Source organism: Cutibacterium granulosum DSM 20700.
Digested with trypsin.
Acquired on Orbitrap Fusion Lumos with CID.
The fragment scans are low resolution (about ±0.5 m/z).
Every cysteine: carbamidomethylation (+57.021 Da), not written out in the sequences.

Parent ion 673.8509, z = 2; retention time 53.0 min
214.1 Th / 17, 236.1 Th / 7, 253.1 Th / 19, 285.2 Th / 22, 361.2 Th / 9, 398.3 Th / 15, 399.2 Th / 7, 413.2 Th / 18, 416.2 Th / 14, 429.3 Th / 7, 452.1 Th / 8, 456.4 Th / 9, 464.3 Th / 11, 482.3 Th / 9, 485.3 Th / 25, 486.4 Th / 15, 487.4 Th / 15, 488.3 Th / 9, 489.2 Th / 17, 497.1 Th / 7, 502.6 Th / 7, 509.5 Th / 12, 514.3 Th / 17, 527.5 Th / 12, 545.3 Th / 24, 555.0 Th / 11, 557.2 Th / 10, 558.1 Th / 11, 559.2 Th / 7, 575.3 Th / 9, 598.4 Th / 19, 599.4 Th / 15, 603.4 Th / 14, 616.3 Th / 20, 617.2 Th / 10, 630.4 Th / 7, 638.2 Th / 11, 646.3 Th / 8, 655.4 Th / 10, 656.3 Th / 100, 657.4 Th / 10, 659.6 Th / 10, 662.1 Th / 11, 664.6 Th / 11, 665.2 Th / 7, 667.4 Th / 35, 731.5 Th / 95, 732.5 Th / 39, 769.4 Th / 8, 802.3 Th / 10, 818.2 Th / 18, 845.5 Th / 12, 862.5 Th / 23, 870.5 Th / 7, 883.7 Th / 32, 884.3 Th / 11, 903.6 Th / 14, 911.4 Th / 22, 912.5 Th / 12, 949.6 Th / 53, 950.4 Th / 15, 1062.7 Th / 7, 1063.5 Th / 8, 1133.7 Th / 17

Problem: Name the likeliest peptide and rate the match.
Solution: NVALSMPCIVSR
Chance of being right: 99%

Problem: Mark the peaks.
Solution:
mz,ion
361.2,y3+
731.5,y6+
862.5,y7+
949.6,y8+
1062.7,y9+
1133.7,y10+
214.1,b2+
285.2,b3+
398.3,b4+
485.3,b5+
616.3,b6+
598.4,b6-H2O+
845.5,y7-NH3+ or a8+
617.2,b6+ iso1
732.5,y6+ iso1
950.4,y8+ iso1

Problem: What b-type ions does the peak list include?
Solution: b2, b3, b4, b5 and b6.

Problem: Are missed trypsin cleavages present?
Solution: The peptide contains none.

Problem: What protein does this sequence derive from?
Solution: L-lactate dehydrogenase (ldh, U1FA75), residues 272 to 283.